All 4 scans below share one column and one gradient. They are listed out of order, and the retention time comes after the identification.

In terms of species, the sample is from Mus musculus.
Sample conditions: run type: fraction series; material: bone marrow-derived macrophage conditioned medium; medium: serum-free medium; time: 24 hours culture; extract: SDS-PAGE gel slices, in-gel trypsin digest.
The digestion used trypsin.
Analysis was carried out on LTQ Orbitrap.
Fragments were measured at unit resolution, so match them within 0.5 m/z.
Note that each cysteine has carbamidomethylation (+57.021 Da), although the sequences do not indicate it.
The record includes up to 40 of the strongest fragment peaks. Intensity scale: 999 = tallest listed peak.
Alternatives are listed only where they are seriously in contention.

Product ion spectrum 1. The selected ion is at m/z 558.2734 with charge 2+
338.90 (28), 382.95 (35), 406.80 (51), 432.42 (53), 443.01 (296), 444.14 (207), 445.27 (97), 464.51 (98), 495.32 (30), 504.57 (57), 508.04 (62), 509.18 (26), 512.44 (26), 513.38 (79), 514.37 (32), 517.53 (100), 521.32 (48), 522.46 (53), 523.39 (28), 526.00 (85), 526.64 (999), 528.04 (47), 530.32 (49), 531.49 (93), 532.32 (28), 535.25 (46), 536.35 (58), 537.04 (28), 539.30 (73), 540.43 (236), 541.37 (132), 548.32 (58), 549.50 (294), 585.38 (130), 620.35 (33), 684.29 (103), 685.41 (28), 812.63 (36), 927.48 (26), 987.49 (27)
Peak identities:
- prec-H2O++, 549.50
- y4, 585.38
- y5, 684.29
- y7++, 464.51
- b5, 531.49
- b5-H2O, 513.38
- y8++, 508.04
- b4, 432.42
- y6++, 406.80
- y6, 812.63
- y5 iso1, 685.41
- b5 iso1, 532.32
- y7, 927.48
Suggested sequence: TSDKVYQM[Oxidation]K
Confidence in the match: secure, 99%
Alternative assignments: none close
Recorded at 13.1 min

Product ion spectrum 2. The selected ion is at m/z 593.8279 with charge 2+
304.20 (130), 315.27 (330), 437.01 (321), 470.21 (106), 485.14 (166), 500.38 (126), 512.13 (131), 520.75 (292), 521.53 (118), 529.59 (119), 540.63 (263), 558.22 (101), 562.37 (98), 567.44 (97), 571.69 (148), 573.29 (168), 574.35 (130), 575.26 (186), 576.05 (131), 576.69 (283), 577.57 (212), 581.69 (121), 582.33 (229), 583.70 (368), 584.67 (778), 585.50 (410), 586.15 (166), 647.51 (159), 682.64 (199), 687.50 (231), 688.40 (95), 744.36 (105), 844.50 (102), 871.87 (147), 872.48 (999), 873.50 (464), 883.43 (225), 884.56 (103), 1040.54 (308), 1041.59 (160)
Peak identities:
- b7, 872.48
- prec-H2O++, 584.67
- b7 iso1, 873.50
- y3, 315.27
- b7++, 437.01
- b9, 1040.54
- b5, 687.50
- y8, 883.43
- b9 iso1, 1041.59
- y6, 647.51
- b2, 304.20
- y5, 500.38
- b6, 744.36
- y8 iso1, 884.56
- b5 iso1, 688.40
Suggested sequence: FRHVFGQPAK
Confidence in the match: secure, 99%
Alternative assignments: none close
Recorded at 21.1 min

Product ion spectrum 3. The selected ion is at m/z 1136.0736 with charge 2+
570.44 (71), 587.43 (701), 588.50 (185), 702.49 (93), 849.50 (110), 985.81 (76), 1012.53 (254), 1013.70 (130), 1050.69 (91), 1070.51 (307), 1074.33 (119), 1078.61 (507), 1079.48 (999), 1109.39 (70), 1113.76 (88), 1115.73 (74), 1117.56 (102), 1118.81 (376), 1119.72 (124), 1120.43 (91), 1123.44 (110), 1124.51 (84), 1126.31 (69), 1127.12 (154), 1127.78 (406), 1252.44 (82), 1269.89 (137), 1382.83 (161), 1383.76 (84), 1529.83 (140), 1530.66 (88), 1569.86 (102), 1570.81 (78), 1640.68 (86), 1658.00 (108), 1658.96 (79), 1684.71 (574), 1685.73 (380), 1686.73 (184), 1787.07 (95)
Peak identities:
- y5, 587.43
- b14, 1684.71
- y18++, 1078.61
- b14 iso1, 1685.73
- y8, 1012.53
- y5 iso1, 588.50
- y11, 1382.83
- prec-H2O++, 1127.12
- y12, 1529.83
- y10, 1269.89
- y8 iso1, 1013.70
- y7, 849.50
- y13, 1658.00
- b13, 1569.86
- y14, 1787.07
- y6, 702.49
- y12 iso1, 1530.66
- y11 iso1, 1383.76
- y13 iso1, 1658.96
- b13 iso1, 1570.81
- y5-NH3, 570.44
Suggested sequence: DGKALEQFLQEYFDGNLKR
Confidence in the match: secure, 99%
Alternative assignments: none close
Recorded at 50.2 min

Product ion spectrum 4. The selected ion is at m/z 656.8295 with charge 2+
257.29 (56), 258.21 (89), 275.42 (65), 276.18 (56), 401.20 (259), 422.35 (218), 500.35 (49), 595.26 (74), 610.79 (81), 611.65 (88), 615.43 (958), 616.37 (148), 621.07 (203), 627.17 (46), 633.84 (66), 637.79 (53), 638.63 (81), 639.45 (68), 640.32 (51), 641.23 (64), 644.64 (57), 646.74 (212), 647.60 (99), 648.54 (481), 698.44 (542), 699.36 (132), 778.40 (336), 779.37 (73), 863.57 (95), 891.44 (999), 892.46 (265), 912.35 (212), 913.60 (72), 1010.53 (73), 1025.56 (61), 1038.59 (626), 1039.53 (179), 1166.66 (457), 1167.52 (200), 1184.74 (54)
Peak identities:
- b7, 891.44
- b5, 615.43
- b8, 1038.59
- y5, 698.44
- b9, 1166.66
- b6, 778.40
- b7 iso1, 892.46
- b3, 401.20
- y3, 422.35
- y7, 912.35
- b9 iso1, 1167.52
- b8 iso1, 1039.53
- b5 iso1, 616.37
- y5 iso1, 699.36
- a7, 863.57
- a2 or y2-NH3, 258.21
- b6 iso1, 779.37
- y2, 275.42
- y2-H2O, 257.29
- b4, 500.35
Suggested sequence: REDVDYIFQK
Confidence in the match: secure, 99%
Alternative assignments: none close
Recorded at 30.8 min